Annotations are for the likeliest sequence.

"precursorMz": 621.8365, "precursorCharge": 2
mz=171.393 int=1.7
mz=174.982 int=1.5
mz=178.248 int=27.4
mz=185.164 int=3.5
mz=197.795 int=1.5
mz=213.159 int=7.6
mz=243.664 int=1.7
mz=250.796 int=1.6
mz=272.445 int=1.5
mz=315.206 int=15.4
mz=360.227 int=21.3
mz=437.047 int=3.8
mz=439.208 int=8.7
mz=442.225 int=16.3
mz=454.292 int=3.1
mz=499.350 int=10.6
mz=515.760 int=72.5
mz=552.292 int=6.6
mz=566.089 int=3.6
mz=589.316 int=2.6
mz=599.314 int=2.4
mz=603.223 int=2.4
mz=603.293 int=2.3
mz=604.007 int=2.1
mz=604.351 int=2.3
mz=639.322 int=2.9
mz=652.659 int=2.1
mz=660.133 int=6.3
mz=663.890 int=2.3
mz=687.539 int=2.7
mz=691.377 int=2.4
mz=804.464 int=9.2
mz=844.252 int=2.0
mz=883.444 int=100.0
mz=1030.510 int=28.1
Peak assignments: y3 (439.208) | y4 (552.292) | y5 (639.322) | y7 (883.444) | y7++ (442.225) | y8 (1030.510) | y8++ (515.760) | b2 (213.159) | b3 (360.227) | b5 (604.351) | b6 (691.377) | b7 (804.464) | a2 (185.164)
Candidate sequences:
1. VLFPFSLPHW (99%)
Modifications: none; Chemical formula: C65H87N13O12; Theoretical neutral mass: 1241.6597 Da; Precursor mass error: -1.0 ppm; Backbone bonds with an ion: 5 of 9; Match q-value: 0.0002; Protein match: SH2B adapter protein 3 (SH2B3, Q9UQQ2); Protein positions: 475-484

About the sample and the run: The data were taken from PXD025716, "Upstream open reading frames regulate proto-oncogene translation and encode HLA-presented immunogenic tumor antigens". Species sampled: Homo sapiens. Protease digestion: not performed. Fragmented using CID.